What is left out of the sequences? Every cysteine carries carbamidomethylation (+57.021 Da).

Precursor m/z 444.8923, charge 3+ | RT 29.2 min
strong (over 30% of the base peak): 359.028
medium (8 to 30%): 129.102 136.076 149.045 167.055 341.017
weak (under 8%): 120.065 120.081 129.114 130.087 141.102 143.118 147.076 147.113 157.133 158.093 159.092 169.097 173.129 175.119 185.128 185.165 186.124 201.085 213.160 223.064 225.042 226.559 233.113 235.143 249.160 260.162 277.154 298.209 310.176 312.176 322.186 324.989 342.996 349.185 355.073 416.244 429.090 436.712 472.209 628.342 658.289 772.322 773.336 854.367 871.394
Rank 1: GKYIVNWCHR [90%]
Mods: only the fixed ones | Chemical formula: C60H89N19O14S | Calculated mass: 1331.6557 Da | Mass error: -0.5 ppm | Matched intensity: 14% | Bonds covered: 8 of 9 | Measured neutral mass: 1331.655 Da
Peaks accounted for: 175.119 is y1+, 312.176 is y2+, 472.209 is y3+, 658.289 is y4+, 772.322 is y5+, 871.394 is y6+, 186.124 is b2+, 349.185 is b3+, 158.093 is y1-NH3+, 854.367 is y6-NH3+, 169.097 is b2-NH3+, 129.114 is Imm-R, 136.076 is Imm-Y, 159.092 is Imm-W

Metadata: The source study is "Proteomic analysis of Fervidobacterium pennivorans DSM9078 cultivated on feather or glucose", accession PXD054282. Species: Fervidobacterium pennivorans DSM 9078. Experimental condition: strain: DSM 9078; genome: CP003260. The digesting enzyme was trypsin. Instrument for these spectra: Orbitrap Exploris 480.